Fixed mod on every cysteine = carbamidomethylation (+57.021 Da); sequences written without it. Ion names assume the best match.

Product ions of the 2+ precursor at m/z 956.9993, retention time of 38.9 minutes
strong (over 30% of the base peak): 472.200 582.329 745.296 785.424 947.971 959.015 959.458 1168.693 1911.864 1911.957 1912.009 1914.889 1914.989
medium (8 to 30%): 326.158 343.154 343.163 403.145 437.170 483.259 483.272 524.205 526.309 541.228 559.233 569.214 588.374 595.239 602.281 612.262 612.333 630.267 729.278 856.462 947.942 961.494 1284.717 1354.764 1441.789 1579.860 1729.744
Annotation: [(745.296, "b_7"), (1168.693, "y_12"), (472.200, "b_4"), (612.262, "b_6-H2O"), (343.163, "b_3"), (559.233, "b_5"), (403.145, "ESAD internal"), (588.374, "y_6"), (630.267, "b_6"), (602.281, "a_6"), (541.228, "b_5-H2O"), (1441.789, "y_15"), (1354.764, "y_14")]
Best hit: DNIESADPLPTTAGSLALK (0.90)
Formula: C82H137N21O31
Protein: Enantioselective peptide amidase (CCNA_02558, A0A0H3C9E2)
Residues: 113-131
Protein's organism: Caulobacter vibrioides
Precursor neutral mass: 1911.984 Da

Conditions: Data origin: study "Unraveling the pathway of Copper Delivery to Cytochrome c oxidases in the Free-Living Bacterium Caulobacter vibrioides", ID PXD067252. Organism: Caulobacter vibrioides NA1000. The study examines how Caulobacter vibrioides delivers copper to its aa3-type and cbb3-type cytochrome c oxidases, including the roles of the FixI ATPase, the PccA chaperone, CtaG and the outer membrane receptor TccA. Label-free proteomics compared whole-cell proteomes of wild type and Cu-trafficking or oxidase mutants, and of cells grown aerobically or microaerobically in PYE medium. Proteolysis: trypsin. Which instrument? timsTOF Pro.